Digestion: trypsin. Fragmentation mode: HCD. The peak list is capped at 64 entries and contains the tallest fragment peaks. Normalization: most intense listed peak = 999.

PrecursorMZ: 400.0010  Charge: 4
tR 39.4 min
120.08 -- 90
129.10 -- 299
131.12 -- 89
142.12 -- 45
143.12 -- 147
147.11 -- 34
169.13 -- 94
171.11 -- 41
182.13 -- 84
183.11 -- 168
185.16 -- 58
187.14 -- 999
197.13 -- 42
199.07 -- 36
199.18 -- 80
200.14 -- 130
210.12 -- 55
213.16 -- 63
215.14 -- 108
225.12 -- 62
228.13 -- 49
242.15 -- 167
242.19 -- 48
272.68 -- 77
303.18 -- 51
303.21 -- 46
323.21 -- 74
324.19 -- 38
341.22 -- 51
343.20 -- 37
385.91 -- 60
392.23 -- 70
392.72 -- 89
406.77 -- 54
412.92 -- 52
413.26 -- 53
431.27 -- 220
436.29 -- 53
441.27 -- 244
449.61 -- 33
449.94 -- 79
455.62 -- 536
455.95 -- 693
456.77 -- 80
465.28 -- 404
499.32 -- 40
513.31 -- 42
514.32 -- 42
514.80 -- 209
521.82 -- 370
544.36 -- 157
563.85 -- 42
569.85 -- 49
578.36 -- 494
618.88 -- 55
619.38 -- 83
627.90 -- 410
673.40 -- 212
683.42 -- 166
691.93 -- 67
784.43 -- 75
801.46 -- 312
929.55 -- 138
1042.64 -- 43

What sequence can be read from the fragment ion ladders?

The precursor sits at m/z 400.0010 with charge 4+, so the neutral mass is 1595.975 Da.

y series read C-terminus first; origin at water plus a proton (19.018):
y1 147.11: +128.09 = K
y2 303.21: +156.10 = R
y3 431.27: +128.06 = Q
y4 544.36: +113.09 = L/I
y5 673.40: +129.04 = E
y6 801.46: +128.06 = Q
y7 929.55: +128.09 = K
y8 1042.64: +113.09 = L/I
Delta (MH+ - last y): 554.34 = a stretch of undetermined residues

Beginning at a proton (1.007), read the b ions from the N-terminus:
b2 215.14: +214.13 = possibly L/I + T (order not shown)
b3 343.20: +128.06 = Q

b 343.20 plus y 1042.64 differs from the neutral mass plus two protons by 212.15 = possibly L/I + V (order not shown)

That gives <gap 214.13>Q<gap 212.15>LKQELQRK; these steps do not settle the rest. Any L could be I.

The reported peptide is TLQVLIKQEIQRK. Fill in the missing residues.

TL accounts for the 214.13 gap (calc. 214.132).
VL accounts for the 212.15 gap (calc. 212.152).
Whole peptide: calculated 1595.972 Da, measured 1595.975.

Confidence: 0.99
Identified fragments:
129.10,y1-H2O
147.11,y1
185.16,int. VL-CO
187.14,a2
197.13,b2-H2O
200.14,int. QV-CO
213.16,int. VL
215.14,b2
228.13,int. QV
242.15,int. LQ
242.19,int. IK
272.68,y4 2+
303.21,y2
341.22,int. LQV
343.20,b3
385.91,y9 3+
392.23,y6-H2O 2+
392.72,y6-NH3 2+
431.27,y3
456.77,y7-NH3 2+
465.28,y7 2+
499.32,y12 3+
513.31,y8-NH3 2+
521.82,y8 2+
544.36,y4
569.85,y9-NH3 2+
578.36,y9 2+
627.90,y10 2+
673.40,y5
683.42,y11-NH3 2+
691.93,y11 2+
784.43,y6-NH3
801.46,y6
929.55,y7
1042.64,y8